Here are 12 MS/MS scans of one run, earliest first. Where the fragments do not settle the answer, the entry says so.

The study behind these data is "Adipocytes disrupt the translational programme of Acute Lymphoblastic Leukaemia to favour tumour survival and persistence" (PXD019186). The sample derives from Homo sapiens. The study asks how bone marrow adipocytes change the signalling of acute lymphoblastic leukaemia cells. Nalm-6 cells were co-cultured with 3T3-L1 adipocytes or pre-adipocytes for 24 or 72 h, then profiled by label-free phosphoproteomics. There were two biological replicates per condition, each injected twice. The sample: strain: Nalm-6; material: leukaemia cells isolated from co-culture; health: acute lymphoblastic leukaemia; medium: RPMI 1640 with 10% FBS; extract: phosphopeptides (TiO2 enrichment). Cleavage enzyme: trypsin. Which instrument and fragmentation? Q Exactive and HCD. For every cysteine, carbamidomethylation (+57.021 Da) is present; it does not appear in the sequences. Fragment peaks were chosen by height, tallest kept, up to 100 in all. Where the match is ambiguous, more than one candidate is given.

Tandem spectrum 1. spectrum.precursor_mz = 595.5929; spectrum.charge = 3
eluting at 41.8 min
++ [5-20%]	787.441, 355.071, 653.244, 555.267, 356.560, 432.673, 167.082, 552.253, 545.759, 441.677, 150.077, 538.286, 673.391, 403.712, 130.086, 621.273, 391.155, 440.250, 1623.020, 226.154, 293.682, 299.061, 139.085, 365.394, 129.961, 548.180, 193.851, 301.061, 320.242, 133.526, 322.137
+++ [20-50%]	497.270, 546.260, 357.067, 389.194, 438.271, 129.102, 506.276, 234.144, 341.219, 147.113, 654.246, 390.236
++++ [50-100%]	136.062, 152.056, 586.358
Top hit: S(ph)PGRGDCSTNSPVGVSK
Chance of being right: 98%
Monoisotopic mass: 1783.7560 Da; Matched intensity: 27%; Cleavages seen: 6 of 16; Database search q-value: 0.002; Source protein: Histone-lysine N-methyltransferase, H3 lysine-36 specific (NSD1, Q96L73)
Ions assigned:
m/z 147.113: y1
m/z 234.144: y2
m/z 390.236: y4
m/z 586.358: y6
m/z 293.682: y6^2
m/z 673.391: y7
m/z 787.441: y8
m/z 129.102: y1-18
m/z 130.086: y1-17
m/z 167.082: b2-98
m/z 552.253: b6-98
m/z 548.180: b10-17^2
m/z 440.250: int PVGVS

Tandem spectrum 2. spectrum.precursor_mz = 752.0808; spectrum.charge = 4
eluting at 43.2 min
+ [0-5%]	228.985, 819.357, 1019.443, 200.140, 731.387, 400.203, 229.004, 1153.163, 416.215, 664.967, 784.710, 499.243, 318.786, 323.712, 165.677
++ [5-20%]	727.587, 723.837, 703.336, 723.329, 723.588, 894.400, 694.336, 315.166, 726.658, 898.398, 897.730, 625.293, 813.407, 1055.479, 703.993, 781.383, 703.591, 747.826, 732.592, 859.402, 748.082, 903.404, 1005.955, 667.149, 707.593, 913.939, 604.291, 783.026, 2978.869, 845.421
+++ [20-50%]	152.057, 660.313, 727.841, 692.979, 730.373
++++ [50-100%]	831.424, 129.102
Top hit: KADTEGKS(ph)PSHSSSNRPFT(ph)PPTSTGGSK
Chance of being right: 50%
Close rivals: KADTEGKS(ph)PSHSSS(ph)NRPFTPPTSTGGSK (20%); KADTEGKS(ph)PSHSS(ph)SNRPFTPPTSTGGSK (15%)
The site of the modification is ambiguous.
Ions assigned, taking the likeliest candidate:
m/z 831.424: y9
m/z 894.400: y17^2
m/z 897.730: y25^3
m/z 200.140: b2
m/z 315.166: b3
m/z 416.215: b4
m/z 730.373: b7
m/z 129.102: y1-18
m/z 813.407: y9-18
m/z 845.421: y17-98^2
m/z 913.939: y18-98^2
m/z 400.203: b8-98^2
m/z 604.291: b12-98^2
m/z 727.587: precursor-98^4
m/z 747.826: precursor-17^4
m/z 727.841: precursor-98^4 iso1
m/z 748.082: precursor-17^4 iso1

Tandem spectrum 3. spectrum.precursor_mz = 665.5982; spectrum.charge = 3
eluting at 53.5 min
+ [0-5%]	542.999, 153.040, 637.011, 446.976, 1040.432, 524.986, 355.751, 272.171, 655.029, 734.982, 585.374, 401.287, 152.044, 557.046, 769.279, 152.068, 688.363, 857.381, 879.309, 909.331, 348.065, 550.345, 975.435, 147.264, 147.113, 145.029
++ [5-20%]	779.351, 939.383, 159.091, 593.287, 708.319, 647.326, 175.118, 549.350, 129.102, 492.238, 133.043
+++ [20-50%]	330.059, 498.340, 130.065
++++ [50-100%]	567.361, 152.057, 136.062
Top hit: KS(ph)PSSDSWTCADTSTER
Chance of being right: 60%
Close rivals: KSPSSDS(ph)WTCADTSTER (10%); KSPSS(ph)DSWTCADTSTER (10%); KSPS(ph)SDSWTCADTSTER (10%)
The site of the modification is ambiguous.
Source protein: ADP-ribosylation factor GTPase-activating protein 1 (ARFGAP1, Q8N6T3)
Ions assigned, taking the likeliest candidate:
m/z 175.118: y1
m/z 492.238: y4
m/z 593.287: y5
m/z 708.319: y6
m/z 779.351: y7
m/z 939.383: y8
m/z 1040.432: y9
m/z 769.279: b7
m/z 857.381: b8-98
m/z 133.043: imm C(cam)
m/z 159.091: imm W

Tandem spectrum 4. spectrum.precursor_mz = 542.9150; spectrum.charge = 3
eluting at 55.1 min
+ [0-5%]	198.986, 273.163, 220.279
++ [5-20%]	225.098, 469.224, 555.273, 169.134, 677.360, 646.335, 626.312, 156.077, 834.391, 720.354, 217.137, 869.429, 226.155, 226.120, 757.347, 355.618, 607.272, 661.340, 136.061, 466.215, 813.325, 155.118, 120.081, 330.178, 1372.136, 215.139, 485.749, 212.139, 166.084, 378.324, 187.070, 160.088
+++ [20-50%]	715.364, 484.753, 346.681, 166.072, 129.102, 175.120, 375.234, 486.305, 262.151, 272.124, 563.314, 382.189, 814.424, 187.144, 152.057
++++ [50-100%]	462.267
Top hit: LMHSSS(ph)LNNTSISR
Chance of being right: 70%
Close rivals: LMHSS(ph)SLNNTSISR (25%)
The site of the modification is ambiguous.
Source protein: 3',5'-cyclic-AMP phosphodiesterase 4B (PDE4B, Q07343)
Ions assigned, taking the likeliest candidate:
m/z 175.120: y1
m/z 262.151: y2
m/z 375.234: y3
m/z 462.267: y4
m/z 563.314: y5
m/z 677.360: y6
m/z 382.189: b3
m/z 469.224: b4
m/z 330.178: y6-18^2
m/z 217.137: a2

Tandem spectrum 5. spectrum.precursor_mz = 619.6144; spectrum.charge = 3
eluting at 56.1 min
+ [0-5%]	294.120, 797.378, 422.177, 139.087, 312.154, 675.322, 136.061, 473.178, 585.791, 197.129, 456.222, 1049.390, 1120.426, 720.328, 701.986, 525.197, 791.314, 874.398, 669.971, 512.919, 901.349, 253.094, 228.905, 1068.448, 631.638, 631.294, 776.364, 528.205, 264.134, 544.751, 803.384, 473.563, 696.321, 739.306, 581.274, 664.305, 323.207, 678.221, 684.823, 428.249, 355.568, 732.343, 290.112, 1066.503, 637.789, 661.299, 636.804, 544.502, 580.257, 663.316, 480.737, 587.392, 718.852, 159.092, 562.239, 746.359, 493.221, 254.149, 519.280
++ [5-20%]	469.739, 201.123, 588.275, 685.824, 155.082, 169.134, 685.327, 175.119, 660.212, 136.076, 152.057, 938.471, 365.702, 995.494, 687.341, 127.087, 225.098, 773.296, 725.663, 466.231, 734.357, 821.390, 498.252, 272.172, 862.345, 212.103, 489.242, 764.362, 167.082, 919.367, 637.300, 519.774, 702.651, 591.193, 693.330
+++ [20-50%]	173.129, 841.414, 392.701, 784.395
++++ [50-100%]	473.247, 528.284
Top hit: SHS(ph)QASLAGPGPVDPSNR
Chance of being right: 95%
Monoisotopic mass: 1855.8214 Da; Matched intensity: 63%; Cleavages seen: 12 of 17; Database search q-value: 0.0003; Source protein: Cingulin (CGN, Q9P2M7)
Ions assigned:
m/z 175.119: y1
m/z 473.247: y4
m/z 588.275: y5
m/z 687.341: y6
m/z 784.395: y7
m/z 392.701: y7^2
m/z 841.414: y8
m/z 938.471: y9
m/z 469.739: y9^2
m/z 995.494: y10
m/z 498.252: y10^2
m/z 225.098: b2
m/z 591.193: b5
m/z 678.221: b6
m/z 791.314: b7
m/z 862.345: b8
m/z 919.367: b9
m/z 456.222: y4-17
m/z 489.242: y10-18^2
m/z 294.120: b3-98
m/z 422.177: b4-98
m/z 493.221: b5-98
m/z 660.212: b6-18
m/z 693.330: b7-98
m/z 773.296: b7-18
m/z 764.362: b8-98
m/z 821.390: b9-98
m/z 901.349: b9-18
m/z 127.087: int GP-28
m/z 155.082: int GP
m/z 169.134: int PV-28
m/z 173.129: int SL-28
m/z 197.129: int PV
m/z 201.123: int SL
m/z 212.103: int GPG
m/z 254.149: int GPV
m/z 312.154: int PVD
m/z 466.231: int PGPVD

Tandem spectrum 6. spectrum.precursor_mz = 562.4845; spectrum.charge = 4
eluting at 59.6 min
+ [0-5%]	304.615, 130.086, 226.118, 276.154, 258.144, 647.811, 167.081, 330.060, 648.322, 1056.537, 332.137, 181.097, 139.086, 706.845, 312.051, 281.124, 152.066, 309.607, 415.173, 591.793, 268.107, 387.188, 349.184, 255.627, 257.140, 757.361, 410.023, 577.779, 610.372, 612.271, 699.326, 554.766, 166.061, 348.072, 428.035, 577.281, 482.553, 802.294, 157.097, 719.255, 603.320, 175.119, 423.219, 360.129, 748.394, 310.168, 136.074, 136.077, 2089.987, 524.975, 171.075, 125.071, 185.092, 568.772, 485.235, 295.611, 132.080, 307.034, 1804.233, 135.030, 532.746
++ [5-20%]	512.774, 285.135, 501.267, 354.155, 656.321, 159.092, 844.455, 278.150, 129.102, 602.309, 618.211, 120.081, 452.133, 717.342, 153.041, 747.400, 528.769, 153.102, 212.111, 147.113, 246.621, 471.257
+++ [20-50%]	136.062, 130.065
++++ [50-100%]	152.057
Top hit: FHS(ph)PSTTWS(ph)PNKDTPQEK
Chance of being right: 98%
Monoisotopic mass: 2245.9082 Da; Matched intensity: 31%; Cleavages seen: 10 of 17; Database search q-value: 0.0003; Source protein: Protein SCAF11 (SCAF11, Q99590)
Ions assigned:
m/z 147.113: y1
m/z 276.154: y2
m/z 501.267: y4
m/z 602.309: y5
m/z 717.342: y6
m/z 423.219: y7^2
m/z 1056.537: y9
m/z 528.769: y9^2
m/z 612.271: y10^2
m/z 285.135: b2
m/z 452.133: b3
m/z 129.102: y1-18
m/z 130.086: y1-17
m/z 258.144: y2-18
m/z 387.188: y3-17
m/z 699.326: y6-18
m/z 656.321: y11-98^2
m/z 706.845: y12-98^2
m/z 757.361: y13-98^2
m/z 354.155: b3-98
m/z 618.211: b5-18
m/z 309.607: b5-18^2
m/z 719.255: b6-18
m/z 360.129: b6-18^2
m/z 257.140: a2
m/z 120.081: imm F
m/z 159.092: imm W

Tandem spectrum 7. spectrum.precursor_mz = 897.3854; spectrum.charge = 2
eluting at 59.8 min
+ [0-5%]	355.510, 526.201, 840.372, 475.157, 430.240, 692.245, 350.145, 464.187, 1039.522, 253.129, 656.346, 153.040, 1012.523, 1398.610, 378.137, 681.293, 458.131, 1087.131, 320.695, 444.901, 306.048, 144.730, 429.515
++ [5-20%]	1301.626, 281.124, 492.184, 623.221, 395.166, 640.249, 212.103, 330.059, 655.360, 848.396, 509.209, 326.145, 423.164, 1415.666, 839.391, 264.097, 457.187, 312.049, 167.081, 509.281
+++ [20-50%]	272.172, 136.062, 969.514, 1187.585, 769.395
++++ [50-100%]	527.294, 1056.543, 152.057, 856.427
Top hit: NS(ph)PNNMSLSNQPGTPR
Chance of being right: 98%
Monoisotopic mass: 1792.7564 Da; Matched intensity: 65%; Cleavages seen: 11 of 15; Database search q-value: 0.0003; Source protein: Single-stranded DNA-binding protein 2 (SSBP2, P81877)
Ions assigned:
m/z 272.172: y2
m/z 430.240: y4
m/z 527.294: y5
m/z 769.395: y7
m/z 856.427: y8
m/z 969.514: y9
m/z 1056.543: y10
m/z 1187.585: y11
m/z 1301.626: y12
m/z 1415.666: y13
m/z 840.372: y15^2
m/z 509.281: y5-18
m/z 1039.522: y10-17
m/z 281.124: b3-98
m/z 395.166: b4-98
m/z 509.209: b5-98
m/z 640.249: b6-98
m/z 848.396: precursor-98^2
m/z 212.103: int PN
m/z 326.145: int PNN
m/z 457.187: int PNNM

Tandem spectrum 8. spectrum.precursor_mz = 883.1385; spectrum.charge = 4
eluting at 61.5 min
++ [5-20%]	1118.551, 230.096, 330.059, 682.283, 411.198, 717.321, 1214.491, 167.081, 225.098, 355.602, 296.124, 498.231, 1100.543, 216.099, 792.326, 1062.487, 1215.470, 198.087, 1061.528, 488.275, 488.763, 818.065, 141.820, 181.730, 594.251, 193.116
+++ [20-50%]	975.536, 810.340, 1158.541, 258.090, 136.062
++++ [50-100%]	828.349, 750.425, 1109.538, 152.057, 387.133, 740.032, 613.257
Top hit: HSSVSDSQPCEPPSVGTEYSQGAS(ph)PQPQHQLK
Chance of being right: 50%
Close rivals: HSSVSDSQPCEPPS(ph)VGTEYSQGASPQPQHQLK (15%); HSSVSDSQPCEPPSVGTEYS(ph)QGASPQPQHQLK (15%); HSSVSDSQPCEPPSVGT(ph)EYSQGASPQPQHQLK (5%)
The site of the modification is ambiguous.
Source protein: Homeobox protein cut-like 1 (CUX1, P39880)
Ions assigned, taking the likeliest candidate:
m/z 750.425: y6
m/z 975.536: y8
m/z 488.275: y8^2
m/z 1158.541: y21^2
m/z 225.098: b2
m/z 411.198: b4
m/z 498.231: b5
m/z 613.257: b6
m/z 828.349: b8
m/z 1109.538: y21-98^2
m/z 682.283: b7-18
m/z 810.340: b8-18
m/z 198.087: int SQ-18
m/z 216.099: int SQ
m/z 230.096: int PC-28
m/z 258.090: int PC
m/z 387.133: int PCE

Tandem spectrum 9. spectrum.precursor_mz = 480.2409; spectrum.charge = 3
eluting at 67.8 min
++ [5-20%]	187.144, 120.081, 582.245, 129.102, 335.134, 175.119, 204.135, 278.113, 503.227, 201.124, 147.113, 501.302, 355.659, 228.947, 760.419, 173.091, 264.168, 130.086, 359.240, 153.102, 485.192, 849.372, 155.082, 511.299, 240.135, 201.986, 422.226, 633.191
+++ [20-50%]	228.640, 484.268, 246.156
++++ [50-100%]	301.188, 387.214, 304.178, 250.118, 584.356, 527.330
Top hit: RFT(ph)PPSTALSPGK
Chance of being right: 99%
Monoisotopic mass: 1437.7017 Da; Matched intensity: 52%; Cleavages seen: 8 of 12; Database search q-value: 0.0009; Source protein: Runt-related transcription factor 1 (RUNX1, Q01196)
Ions assigned:
m/z 147.113: y1
m/z 204.135: y2
m/z 301.188: y3
m/z 501.302: y5
m/z 760.419: y8
m/z 304.178: b2
m/z 485.192: b3
m/z 582.245: b4
m/z 129.102: y1-18
m/z 130.086: y1-17
m/z 387.214: b3-98
m/z 484.268: b4-98
m/z 849.372: b7-18
m/z 155.082: int PG
m/z 173.091: int TA
m/z 201.124: int LS
m/z 120.081: imm F

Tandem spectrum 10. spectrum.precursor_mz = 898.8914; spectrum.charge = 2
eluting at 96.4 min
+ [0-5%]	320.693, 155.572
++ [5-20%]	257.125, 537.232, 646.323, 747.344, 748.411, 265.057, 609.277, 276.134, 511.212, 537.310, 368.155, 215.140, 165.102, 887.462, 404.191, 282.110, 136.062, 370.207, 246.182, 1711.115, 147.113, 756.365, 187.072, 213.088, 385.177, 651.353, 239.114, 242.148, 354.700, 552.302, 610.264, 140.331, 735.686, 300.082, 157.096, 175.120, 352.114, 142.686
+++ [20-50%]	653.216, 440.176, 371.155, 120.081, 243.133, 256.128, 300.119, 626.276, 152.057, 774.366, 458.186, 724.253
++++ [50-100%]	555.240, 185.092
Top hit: LEFQQQLGEAPSDAS(ph)P
Chance of being right: 99%
Monoisotopic mass: 1795.7666 Da; Matched intensity: 67%; Cleavages seen: 6 of 15; Source protein: Bublin coiled-coil protein (BBLN, Q9BUW7)
Ions assigned:
m/z 653.216: y6
m/z 724.253: y7
m/z 243.133: b2
m/z 646.323: b5
m/z 774.366: b6
m/z 887.462: b7
m/z 185.092: y2-98
m/z 265.057: y2-18
m/z 256.128: y3-98
m/z 371.155: y4-98
m/z 458.186: y5-98
m/z 555.240: y6-98
m/z 626.276: y7-98
m/z 756.365: b6-18
m/z 215.140: a2
m/z 187.072: int GE
m/z 242.148: int QL
m/z 257.125: int QQ
m/z 276.134: int FQ
m/z 282.110: int PSD-18
m/z 300.119: int PSD
m/z 370.207: int QQL
m/z 404.191: int FQQ
m/z 120.081: imm F

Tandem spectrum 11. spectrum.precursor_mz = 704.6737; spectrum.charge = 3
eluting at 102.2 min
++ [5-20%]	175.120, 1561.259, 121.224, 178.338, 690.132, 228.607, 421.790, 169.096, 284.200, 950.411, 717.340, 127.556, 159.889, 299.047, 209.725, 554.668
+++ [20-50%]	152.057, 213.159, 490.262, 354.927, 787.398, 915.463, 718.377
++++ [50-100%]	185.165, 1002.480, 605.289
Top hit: LVAAASPSAMLSQS(ph)LDLSDR
Chance of being right: 85%
Monoisotopic mass: 2110.9970 Da; Matched intensity: 61%; Cleavages seen: 6 of 19; Source protein: Unconventional myosin-IXb (MYO9B, Q13459)
Ions assigned:
m/z 175.120: y1
m/z 490.262: y4
m/z 605.289: y5
m/z 718.377: y6
m/z 950.411: y18^2
m/z 213.159: b2
m/z 284.200: b3
m/z 787.398: y7-98
m/z 915.463: y8-98
m/z 1002.480: y9-98
m/z 185.165: a2

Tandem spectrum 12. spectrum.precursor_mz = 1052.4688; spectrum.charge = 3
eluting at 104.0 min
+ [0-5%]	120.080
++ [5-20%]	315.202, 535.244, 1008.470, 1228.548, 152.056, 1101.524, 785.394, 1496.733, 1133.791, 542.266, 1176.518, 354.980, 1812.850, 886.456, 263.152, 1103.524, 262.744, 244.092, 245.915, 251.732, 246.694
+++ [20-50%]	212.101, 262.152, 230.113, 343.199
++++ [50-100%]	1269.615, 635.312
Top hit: ASALLFS(ph)SDEEDQWNIPASQTHLASDSR
Chance of being right: 50%
Close rivals: ASALLFSS(ph)DEEDQWNIPASQTHLASDSR (40%)
The site of the modification is ambiguous.
Ions assigned, taking the likeliest candidate:
m/z 262.152: y2
m/z 535.244: y5
m/z 785.394: y7
m/z 1101.524: y10
m/z 1269.615: y12
m/z 635.312: y12^2
m/z 1496.733: y14
m/z 230.113: b3
m/z 343.199: b4
m/z 542.266: y10-18^2
m/z 212.101: b3-18
m/z 315.202: a4
m/z 244.092: int DQ
m/z 120.080: imm F